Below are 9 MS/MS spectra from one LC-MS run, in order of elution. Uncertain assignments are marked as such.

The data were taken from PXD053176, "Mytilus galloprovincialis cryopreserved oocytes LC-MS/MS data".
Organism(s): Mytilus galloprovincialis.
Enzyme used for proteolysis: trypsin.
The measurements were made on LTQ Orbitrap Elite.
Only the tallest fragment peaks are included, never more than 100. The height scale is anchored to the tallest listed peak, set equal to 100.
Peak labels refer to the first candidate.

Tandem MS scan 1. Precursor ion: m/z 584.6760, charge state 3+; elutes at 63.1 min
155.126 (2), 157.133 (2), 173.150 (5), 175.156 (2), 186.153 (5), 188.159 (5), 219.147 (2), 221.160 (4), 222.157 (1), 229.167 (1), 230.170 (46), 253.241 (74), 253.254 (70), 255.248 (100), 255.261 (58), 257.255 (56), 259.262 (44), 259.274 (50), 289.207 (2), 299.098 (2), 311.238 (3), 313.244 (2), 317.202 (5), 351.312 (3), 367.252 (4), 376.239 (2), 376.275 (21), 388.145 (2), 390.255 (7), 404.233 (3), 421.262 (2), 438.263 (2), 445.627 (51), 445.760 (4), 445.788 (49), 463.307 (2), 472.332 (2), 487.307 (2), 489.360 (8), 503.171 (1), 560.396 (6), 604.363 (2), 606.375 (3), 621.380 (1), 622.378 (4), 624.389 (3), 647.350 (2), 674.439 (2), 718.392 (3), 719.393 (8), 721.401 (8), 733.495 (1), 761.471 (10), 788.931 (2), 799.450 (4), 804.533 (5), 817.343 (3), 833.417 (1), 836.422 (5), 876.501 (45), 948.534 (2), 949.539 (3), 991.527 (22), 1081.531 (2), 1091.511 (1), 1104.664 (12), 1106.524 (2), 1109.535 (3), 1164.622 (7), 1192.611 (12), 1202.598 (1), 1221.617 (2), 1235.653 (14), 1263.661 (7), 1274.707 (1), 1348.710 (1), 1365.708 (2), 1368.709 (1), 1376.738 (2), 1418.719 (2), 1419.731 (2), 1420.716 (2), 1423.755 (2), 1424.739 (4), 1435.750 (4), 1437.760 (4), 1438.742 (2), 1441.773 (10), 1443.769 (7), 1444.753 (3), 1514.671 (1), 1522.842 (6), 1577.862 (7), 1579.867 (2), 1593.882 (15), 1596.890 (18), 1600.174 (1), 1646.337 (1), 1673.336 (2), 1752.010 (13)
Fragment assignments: whole tag at 230.170, y6 at 876.501, y1 at 376.275, prec at 1752.010, b7 at 1192.611, y5 at 761.471, y2 at 489.360, b8 at 1263.661, a7 at 1164.622, y3 at 560.396, b1 at 317.202, b2 at 404.233, b9 at 1376.738, y4 at 674.439, a1 at 289.207, a2 at 376.239, y2-NH3 at 472.332, a3 at 733.495
Possible sequences:
- [+229.1629]-SSK[+229.1629]N[+0.9840]DSNAIK[+229.1629], strong, 90%
Monoisotopic mass: 1751.0034 Da | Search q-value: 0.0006 | Protein's organism: Mytilus galloprovincialis | Observed mass: 1751.006 Da

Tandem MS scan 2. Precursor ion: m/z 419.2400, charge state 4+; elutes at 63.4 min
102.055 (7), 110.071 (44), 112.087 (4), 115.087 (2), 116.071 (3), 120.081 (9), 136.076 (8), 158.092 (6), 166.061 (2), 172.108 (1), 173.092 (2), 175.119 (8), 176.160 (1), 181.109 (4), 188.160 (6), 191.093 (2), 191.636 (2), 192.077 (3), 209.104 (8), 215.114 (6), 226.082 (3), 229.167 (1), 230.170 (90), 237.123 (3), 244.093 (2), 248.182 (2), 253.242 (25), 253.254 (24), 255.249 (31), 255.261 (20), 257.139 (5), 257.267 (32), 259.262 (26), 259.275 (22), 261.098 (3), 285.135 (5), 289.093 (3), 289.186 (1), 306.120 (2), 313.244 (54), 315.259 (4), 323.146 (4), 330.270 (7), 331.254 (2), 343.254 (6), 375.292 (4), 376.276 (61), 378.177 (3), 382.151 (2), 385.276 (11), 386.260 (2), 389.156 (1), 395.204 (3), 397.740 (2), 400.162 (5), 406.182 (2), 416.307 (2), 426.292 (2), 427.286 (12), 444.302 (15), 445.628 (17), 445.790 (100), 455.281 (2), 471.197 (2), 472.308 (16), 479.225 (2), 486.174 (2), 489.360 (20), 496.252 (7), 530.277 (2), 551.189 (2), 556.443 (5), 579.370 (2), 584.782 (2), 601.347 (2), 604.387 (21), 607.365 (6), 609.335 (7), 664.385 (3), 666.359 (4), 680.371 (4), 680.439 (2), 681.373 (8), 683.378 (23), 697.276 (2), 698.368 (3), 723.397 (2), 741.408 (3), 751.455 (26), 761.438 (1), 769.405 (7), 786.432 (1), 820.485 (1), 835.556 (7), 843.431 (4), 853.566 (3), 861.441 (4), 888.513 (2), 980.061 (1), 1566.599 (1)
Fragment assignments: whole tag at 230.170, y1 at 376.276, immonium H at 110.071, y4 at 751.455, y3 at 604.387, y2 at 489.360, b2 at 472.308, immonium F at 120.081, a1 at 330.270, immonium E at 102.055, b5-NH3 at 769.405, int HFD at 400.162, int NAH at 323.146, b4-NH3 at 698.368, b8-NH3 2+ at 584.782, b3 at 601.347, b2-NH3 at 455.281, y5 at 888.513, int AHFD at 471.197, b5 at 786.432
Possible sequences:
- [+229.1629]-KNENAHFDIK[+229.1629], weak, 50%
- K[+229.1629]NENAHFDIK[+229.1629], weak, 50%
The peaks do not settle the modification site.
Observed mass: 1672.931 Da

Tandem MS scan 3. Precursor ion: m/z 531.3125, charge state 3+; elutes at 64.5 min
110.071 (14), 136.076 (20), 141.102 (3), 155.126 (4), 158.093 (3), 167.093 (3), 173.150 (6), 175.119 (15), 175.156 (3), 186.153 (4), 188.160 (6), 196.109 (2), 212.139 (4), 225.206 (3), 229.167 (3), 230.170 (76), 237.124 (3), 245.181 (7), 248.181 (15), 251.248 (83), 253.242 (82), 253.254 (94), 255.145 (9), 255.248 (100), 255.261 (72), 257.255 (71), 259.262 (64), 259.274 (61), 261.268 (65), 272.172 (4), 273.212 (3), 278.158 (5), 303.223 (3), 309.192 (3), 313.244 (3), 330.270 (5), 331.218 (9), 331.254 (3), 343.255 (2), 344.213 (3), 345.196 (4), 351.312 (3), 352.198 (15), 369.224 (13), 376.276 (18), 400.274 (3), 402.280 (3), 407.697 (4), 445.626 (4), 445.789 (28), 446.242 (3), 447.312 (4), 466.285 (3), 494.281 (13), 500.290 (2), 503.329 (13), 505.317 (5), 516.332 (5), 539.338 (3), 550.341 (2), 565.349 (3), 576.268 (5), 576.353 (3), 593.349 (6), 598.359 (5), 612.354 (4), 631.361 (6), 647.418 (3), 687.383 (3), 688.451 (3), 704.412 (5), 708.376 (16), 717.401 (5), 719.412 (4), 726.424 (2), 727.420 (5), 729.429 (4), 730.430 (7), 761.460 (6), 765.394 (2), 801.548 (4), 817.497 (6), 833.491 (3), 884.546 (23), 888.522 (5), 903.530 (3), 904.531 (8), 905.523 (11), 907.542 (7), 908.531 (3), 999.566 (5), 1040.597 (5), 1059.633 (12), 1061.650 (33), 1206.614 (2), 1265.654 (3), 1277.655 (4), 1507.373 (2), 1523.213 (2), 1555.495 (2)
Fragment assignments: whole tag at 230.170, y6 at 884.546, immonium Y at 136.076, b4 at 708.376, y3-NH3 at 352.198, y1 at 175.119, b2 at 494.281, y3 at 369.224, b1 at 331.218, y2-NH3 at 255.145, b3 at 593.349, y9 2+ at 631.361, b7 2+ at 612.354, y2 at 272.172, y1-NH3 at 158.093, a2 at 466.285, a1 at 303.223, a3 at 565.349, b5 at 765.394, y7 2+ at 500.290
Possible sequences:
- [+229.1629]-TYVN[+0.9840]GTK[+229.1629]PPR, strong, 90%
Monoisotopic mass: 1590.9135 Da | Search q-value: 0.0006 | Protein's organism: Mytilus galloprovincialis | Observed mass: 1590.916 Da

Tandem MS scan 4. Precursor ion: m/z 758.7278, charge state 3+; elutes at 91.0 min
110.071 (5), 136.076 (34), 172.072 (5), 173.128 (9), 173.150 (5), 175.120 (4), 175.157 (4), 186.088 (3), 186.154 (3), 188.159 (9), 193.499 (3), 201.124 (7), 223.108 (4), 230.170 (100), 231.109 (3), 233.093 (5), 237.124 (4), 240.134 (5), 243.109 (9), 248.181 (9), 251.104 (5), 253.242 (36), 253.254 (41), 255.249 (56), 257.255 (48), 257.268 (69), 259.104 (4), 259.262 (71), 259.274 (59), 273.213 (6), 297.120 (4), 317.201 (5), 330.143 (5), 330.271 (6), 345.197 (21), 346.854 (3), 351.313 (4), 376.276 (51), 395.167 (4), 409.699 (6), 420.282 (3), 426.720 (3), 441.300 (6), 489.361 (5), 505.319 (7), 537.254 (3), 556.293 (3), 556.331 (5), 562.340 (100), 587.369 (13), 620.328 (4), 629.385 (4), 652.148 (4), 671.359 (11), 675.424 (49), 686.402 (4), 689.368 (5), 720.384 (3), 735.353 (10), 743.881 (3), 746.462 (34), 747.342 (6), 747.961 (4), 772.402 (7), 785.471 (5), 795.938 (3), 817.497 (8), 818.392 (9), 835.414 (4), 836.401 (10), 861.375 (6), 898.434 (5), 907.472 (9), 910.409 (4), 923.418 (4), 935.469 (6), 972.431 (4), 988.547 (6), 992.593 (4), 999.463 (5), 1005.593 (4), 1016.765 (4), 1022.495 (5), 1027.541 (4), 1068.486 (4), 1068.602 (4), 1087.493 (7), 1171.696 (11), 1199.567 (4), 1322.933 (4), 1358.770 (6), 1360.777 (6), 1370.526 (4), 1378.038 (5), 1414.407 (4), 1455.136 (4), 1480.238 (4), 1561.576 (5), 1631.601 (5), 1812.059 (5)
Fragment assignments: y3 at 562.340, whole tag at 230.170, y1 at 376.276, y4 at 675.424, y5 at 746.462, immonium Y at 136.076, b4-CH4SO at 671.359, b5 at 836.401, b4 at 735.353, b5-H2O at 818.392, int GNA at 243.109, y6 at 817.497, y2 at 505.319, b5-CH4SO at 772.402, b6-CH4SO at 935.469, b2-CH4SO at 441.300, b5-H2O 2+ at 409.699, b7-CH4SO at 1022.495, int K[+229.1629]DDT at 689.368, int SGNA at 330.143, b3-CH4SO at 556.331, b6 at 999.463, b3 at 620.328, int SGN at 259.104, b7-H2O at 1068.486
Possible sequences:
- M[+15.9949]K[+229.1629]DDTYSLSGNAAIGEK[+229.1629], very strong, 99%
Monoisotopic mass: 2273.1615 Da | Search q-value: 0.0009 | Protein's organism: Mytilus galloprovincialis | Observed mass: 2273.162 Da

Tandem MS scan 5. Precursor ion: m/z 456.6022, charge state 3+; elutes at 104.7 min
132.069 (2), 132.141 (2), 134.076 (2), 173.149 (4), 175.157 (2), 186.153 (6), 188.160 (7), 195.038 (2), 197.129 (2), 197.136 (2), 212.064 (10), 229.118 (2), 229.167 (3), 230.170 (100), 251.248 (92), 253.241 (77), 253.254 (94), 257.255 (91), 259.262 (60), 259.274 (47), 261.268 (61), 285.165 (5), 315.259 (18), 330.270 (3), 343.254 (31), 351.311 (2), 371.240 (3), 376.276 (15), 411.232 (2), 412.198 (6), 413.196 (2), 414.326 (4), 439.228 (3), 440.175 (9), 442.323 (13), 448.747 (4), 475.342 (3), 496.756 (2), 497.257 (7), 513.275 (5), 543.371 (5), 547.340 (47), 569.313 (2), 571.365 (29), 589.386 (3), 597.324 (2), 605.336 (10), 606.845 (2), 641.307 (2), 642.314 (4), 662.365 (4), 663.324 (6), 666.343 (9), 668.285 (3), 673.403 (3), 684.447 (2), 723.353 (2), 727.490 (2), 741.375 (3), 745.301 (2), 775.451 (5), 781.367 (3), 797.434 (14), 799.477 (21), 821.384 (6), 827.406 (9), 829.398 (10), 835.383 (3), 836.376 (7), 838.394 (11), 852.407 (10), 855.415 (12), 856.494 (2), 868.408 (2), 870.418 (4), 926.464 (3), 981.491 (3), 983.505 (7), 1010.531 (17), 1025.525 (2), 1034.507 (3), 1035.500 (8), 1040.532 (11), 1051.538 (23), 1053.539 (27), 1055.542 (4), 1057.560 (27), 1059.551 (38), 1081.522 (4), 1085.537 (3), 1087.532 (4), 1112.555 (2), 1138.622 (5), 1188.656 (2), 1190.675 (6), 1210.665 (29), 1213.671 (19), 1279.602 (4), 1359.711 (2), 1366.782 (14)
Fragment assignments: none
Possible sequences: no reliable match
Observed mass: 1366.785 Da

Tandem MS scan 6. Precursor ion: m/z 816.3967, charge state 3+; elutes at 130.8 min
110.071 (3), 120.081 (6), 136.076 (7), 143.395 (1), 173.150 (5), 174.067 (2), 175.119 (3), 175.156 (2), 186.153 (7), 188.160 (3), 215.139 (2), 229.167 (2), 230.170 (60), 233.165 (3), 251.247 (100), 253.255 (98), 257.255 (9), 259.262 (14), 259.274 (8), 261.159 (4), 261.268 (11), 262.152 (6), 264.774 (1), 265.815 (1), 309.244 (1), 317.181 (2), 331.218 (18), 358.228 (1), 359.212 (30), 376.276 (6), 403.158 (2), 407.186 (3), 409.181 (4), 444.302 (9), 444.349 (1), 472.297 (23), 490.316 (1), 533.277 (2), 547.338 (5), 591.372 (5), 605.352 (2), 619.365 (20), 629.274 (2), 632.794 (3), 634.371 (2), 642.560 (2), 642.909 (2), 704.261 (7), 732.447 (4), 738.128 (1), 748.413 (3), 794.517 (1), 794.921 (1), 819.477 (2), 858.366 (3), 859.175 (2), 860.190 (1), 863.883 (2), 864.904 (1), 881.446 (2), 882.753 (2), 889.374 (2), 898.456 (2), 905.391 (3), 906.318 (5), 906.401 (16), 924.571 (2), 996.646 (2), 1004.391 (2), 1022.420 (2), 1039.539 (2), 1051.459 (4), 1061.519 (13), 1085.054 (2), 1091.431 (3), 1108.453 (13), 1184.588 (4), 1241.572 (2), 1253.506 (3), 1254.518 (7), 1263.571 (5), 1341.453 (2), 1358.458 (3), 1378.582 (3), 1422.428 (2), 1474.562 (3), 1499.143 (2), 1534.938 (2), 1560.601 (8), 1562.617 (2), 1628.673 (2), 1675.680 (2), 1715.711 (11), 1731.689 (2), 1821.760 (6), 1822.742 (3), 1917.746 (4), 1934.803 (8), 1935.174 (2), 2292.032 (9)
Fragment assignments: whole tag at 230.170, b1 at 359.212, b2 at 472.297, b3 at 619.365, a1 at 331.218, y14-NH3 2+ at 906.401, y13 at 1715.711, a2 at 444.302, immonium Y at 136.076, y1 at 376.276, immonium F at 120.081, a3 at 591.372, y9 at 1263.571, y3 at 547.338, b8 at 1184.588, b4 at 732.447, y10 at 1378.582, y5 at 748.413, y13 2+ at 858.366, y4 at 634.371, y7 at 1039.539, y12 at 1628.673, b5 at 819.477, y2 at 490.316
Possible sequences:
- [+229.1629]-ELFISSYDSDYQNSGNK[+229.1629] + a sodium ion in place of a proton (+21.982 Da) (site open), strong, 90%
Protein's organism: Mytilus galloprovincialis | Observed mass: 2446.168 Da

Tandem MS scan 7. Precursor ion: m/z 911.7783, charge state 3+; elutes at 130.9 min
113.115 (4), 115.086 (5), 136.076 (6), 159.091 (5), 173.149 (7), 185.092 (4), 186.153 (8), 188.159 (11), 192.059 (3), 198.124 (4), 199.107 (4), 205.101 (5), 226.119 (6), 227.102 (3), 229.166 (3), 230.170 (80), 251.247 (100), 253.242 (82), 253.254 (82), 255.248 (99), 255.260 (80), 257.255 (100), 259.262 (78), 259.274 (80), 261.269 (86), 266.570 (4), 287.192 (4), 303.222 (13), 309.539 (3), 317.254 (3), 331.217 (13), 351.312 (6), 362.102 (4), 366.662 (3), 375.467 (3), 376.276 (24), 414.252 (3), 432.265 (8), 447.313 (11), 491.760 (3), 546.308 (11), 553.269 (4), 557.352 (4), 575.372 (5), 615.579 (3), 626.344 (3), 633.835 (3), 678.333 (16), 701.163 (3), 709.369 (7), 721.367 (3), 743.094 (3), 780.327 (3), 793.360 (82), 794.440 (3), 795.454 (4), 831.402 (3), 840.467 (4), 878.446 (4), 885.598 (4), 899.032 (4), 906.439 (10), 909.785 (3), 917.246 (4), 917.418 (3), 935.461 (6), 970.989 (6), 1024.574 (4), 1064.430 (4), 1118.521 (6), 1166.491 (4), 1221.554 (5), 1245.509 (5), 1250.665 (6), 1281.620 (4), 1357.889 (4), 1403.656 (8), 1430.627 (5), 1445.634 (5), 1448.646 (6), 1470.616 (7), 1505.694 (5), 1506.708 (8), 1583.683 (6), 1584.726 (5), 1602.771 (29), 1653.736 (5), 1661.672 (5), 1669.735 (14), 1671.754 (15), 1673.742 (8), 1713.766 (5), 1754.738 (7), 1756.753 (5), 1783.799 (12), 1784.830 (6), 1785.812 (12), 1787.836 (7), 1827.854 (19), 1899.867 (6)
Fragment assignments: b5 at 793.360, whole tag at 230.170, y12 at 1602.771, y1 at 376.276, b4 at 678.333, b1 at 331.217, a1 at 303.222, y2 at 447.313, b6 at 906.439, b2 at 432.265, b14 at 1787.836, y15 2+ at 970.989, immonium Y at 136.076, immonium W at 159.091, y3 at 575.372, y5 at 795.454, a6 at 878.446, b2-H2O at 414.252
Possible sequences:
- [+229.1629]-TTMDDLPQPTGSWQEGYQAK[+229.1629] + a sodium ion in place of a proton (+21.982 Da) (site open), strong, 90%
Protein's organism: Mytilus galloprovincialis | Observed mass: 2732.313 Da

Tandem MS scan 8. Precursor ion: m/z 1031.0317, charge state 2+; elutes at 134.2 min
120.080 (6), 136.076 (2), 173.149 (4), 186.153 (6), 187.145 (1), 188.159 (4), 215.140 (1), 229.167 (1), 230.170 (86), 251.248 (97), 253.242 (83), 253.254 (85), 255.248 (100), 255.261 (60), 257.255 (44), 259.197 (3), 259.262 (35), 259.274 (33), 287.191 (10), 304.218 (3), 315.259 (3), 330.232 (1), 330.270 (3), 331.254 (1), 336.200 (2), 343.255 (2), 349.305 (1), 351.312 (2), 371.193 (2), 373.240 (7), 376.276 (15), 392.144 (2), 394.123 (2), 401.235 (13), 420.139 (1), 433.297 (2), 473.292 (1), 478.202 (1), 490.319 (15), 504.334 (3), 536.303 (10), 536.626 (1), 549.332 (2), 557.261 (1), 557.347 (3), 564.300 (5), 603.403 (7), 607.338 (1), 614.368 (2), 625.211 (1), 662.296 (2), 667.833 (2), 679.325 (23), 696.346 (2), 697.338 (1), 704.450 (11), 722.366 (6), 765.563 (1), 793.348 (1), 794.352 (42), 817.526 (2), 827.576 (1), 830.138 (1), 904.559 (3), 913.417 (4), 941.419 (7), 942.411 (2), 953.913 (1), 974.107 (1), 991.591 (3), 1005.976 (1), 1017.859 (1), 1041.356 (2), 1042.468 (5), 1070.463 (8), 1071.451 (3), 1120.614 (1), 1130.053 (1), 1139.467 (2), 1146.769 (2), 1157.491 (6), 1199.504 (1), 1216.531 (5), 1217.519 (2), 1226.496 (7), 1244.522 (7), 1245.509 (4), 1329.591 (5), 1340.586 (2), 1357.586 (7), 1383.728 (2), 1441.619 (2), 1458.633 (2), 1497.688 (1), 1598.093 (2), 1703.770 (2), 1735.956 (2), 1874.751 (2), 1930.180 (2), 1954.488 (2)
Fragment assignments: whole tag at 230.170, b5 at 794.352, b4 at 679.325, y1 at 376.276, y2 at 490.319, b2 at 401.235, y4 at 704.450, a3 at 536.303, b1 at 287.191, b7 at 1070.463, b6 at 941.419, y3 at 603.403, a2 at 373.240, b9 at 1244.522, b8 at 1157.491, immonium F at 120.080, a9 at 1216.531, b3 at 564.300, a7 at 1042.468, y7 at 991.591, a1 at 259.197, y6 at 904.559, y5 at 817.526, b11-NH3 at 1441.619, b8-H2O at 1139.467, int YDD at 394.123, b10-NH3 at 1340.586, b4-NH3 at 662.296, int DFE at 392.144, immonium Y at 136.076, y2-NH3 at 473.292
Possible sequences:
- [+229.1629]-GNYDDFESSLTLNK[+229.1629], moderate, 75%
Observed mass: 2060.049 Da

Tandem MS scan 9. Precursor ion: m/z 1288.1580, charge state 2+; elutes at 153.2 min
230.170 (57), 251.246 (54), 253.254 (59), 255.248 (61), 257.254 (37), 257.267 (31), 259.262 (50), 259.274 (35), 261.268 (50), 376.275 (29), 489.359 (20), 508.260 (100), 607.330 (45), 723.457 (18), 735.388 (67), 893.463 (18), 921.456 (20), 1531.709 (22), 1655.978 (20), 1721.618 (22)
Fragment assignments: b2 at 508.260, b4 at 735.388, whole tag at 230.170, b3 at 607.330, y1 at 376.275, y2 at 489.359, b5 at 921.456, y4 at 723.457
Possible sequences:
- [+229.1629]-YDVQWLSN[+0.9840]GQSNTEYALK[+229.1629], moderate, 75%
- [+229.1629]-YDVQWLSNGQSN[+0.9840]TEYALK[+229.1629], very weak, 10%
- [+229.1629]-YDVQWLSNGQ[+0.9840]SNTEYALK[+229.1629], very weak, 5%
Protein's organism: Mytilus galloprovincialis | Observed mass: 2574.301 Da